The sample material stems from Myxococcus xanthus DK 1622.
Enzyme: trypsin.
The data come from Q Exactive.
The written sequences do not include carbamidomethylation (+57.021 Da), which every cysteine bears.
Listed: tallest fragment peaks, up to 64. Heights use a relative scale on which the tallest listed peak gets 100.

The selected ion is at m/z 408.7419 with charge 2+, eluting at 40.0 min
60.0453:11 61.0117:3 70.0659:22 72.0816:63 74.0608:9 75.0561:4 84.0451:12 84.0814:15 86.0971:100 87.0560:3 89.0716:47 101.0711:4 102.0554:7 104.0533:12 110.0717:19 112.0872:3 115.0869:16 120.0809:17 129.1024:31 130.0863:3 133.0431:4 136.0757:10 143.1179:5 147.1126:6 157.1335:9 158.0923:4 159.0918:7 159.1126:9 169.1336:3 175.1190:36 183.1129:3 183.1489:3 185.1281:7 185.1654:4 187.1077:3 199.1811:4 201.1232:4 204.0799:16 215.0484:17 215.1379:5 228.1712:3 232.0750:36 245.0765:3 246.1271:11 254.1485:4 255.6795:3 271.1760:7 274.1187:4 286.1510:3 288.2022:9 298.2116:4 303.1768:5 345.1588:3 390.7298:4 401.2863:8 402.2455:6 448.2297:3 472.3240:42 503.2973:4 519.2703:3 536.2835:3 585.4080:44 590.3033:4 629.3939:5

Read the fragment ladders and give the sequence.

Precursor: m/z 408.7419; charge: 2+; neutral mass: 815.469 Da.

From the C-terminus, the y series, with water plus one proton (19.018) as its origin:
y1 175.1190: +156.1012 = R
y2 288.2022: +113.0832 = L/I
y3 401.2863: +113.0841 = L/I
y4 472.3240: +71.0377 = A
y5 585.4080: +113.0840 = L/I
Last y ion to MH+: 231.07 = possibly A + C(+57.02)

The b-ion series, read from the N-terminus, with a start of 1.007 (one proton):
b2 232.0750: +231.0677 = possibly A + C(+57.02)
b3 345.1588: +113.0838 = L/I

That gives [231.0677]LALLR; these steps do not settle the rest. L = Leu or Ile.

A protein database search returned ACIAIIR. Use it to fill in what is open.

AC(cam) accounts for the 231.0677 gap (calc. 231.068).
Total: 815.469 Da calculated, 815.469 Da from the precursor.

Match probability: 0.99
Peaks accounted for: imm. L/I = 86.0971, imm. R-NH3 = 112.0872, imm. C(cam) = 133.0431, y1-NH3+ = 158.0923, y1+ = 175.1190, a2+ = 204.0799, b2+ = 232.0750, y2-NH3+ = 271.1760, y2+ = 288.2022, int(IAI) = 298.2116, b3+ = 345.1588, y3+ = 401.2863, y4+ = 472.3240, y5+ = 585.4080